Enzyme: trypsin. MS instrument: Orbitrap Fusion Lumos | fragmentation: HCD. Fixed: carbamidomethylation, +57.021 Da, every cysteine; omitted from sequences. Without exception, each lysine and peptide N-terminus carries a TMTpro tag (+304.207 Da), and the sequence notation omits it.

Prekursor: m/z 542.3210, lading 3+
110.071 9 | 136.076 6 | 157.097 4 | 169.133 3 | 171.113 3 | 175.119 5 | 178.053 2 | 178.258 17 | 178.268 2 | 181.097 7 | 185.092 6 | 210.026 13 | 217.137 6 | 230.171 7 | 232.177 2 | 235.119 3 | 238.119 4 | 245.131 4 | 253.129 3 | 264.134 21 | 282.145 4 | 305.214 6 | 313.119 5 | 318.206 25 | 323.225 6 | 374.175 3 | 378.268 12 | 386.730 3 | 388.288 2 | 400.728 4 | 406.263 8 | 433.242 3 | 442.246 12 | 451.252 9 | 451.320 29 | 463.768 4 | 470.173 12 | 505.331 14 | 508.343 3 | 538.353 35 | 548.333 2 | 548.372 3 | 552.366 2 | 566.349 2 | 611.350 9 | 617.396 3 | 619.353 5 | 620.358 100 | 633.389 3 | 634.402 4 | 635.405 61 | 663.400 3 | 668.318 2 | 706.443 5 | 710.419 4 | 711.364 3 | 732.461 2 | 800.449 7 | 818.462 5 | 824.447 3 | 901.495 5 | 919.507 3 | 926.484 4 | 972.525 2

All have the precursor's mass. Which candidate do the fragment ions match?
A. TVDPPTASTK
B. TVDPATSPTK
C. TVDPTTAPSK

The peptide is TVDPTTAPSK (C). Matched b and y ions: 5 for A, 5 for B and 10 for C.

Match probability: 0.99
Peak identities:
451.320	y1 +K
538.353	y2 +S
635.405	y3 +P
318.206	y3²⁺
706.443	y4 +A
406.263	b1 +T
505.331	b2 +V
620.358	b3 +D
818.462	b5 +PT
919.507	b6 +T
617.396	y3-H2O
800.449	b5-H2O
901.495	b6-H2O
972.525	b7-H2O
378.268	a1
157.097	internal PS-CO
185.092	internal PS
305.214	intact tag